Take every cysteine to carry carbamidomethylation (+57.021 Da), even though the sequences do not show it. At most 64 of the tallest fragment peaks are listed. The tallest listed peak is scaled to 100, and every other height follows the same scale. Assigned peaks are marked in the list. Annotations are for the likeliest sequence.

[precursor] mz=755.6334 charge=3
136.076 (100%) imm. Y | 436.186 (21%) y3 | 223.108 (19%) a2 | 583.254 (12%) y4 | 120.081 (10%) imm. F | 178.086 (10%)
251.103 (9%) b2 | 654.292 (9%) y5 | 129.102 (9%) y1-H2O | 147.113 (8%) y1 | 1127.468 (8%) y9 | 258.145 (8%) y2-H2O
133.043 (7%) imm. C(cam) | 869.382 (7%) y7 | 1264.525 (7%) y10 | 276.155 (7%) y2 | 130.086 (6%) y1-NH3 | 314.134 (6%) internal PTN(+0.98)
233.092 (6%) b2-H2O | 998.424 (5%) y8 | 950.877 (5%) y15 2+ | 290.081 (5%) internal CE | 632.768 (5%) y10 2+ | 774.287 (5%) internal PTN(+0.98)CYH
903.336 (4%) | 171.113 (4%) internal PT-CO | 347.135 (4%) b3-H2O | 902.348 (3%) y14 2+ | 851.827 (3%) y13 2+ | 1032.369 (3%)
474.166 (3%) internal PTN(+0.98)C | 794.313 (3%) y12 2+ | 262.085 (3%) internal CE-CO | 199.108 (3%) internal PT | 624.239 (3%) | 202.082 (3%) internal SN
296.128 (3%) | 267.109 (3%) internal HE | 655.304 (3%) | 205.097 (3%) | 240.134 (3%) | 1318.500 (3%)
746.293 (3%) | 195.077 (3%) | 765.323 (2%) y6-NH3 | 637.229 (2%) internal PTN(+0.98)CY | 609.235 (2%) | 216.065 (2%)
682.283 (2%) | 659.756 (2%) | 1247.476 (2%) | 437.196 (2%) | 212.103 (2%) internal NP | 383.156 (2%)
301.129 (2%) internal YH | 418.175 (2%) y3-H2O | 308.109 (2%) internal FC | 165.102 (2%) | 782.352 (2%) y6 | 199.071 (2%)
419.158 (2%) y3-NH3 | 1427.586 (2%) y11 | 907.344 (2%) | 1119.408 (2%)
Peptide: YSNPTN(+0.98)CYHEESQAFCEK
Confidence: 99%
Formula: C95H133N25O36S2 | Calculated monoisotopic mass: 2263.8786 Da | Mass error: -0.1 ppm | Matched intensity: 84% | Backbone bonds with an ion: 16 of 17 | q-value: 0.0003 | Precursor neutral mass: 2263.878 Da | Order not fixed by the main ion series: Y1-S2

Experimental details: The sample was digested using trypsin. Instrument = Q Exactive.